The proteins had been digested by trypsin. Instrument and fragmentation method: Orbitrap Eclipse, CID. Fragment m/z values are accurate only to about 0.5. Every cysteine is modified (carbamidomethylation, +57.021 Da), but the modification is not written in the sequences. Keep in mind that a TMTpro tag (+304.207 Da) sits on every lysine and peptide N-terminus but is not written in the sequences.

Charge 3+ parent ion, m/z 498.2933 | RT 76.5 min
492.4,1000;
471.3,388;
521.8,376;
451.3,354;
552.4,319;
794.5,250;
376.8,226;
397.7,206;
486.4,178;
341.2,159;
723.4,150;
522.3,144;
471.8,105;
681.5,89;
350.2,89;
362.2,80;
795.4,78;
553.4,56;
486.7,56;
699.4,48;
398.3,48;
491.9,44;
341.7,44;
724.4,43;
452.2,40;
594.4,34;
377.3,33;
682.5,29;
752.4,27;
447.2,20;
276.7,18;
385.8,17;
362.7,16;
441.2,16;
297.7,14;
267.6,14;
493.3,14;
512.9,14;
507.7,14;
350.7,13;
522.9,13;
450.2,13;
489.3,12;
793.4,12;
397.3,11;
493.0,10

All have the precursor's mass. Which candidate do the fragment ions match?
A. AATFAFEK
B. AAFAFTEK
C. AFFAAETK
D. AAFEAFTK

Answer: D
Compare the matched b and y ions: 2 for A, 6 for B, 8 for C and 11 for D.

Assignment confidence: 99%
Fragment annotation:
mz,ion
451.3,y1
552.4,y2
699.4,y3
350.2,y3++
447.2,b2
594.4,b3
723.4,b4
362.2,b4++
794.5,b5
397.7,b5++
471.3,b6++
521.8,b7++
681.5,y3-H2O
376.8,y4-H2O++
492.4,precursor-H2O+++
452.2,y1 isotope
553.4,y2 isotope
724.4,b4 isotope
795.4,b5 isotope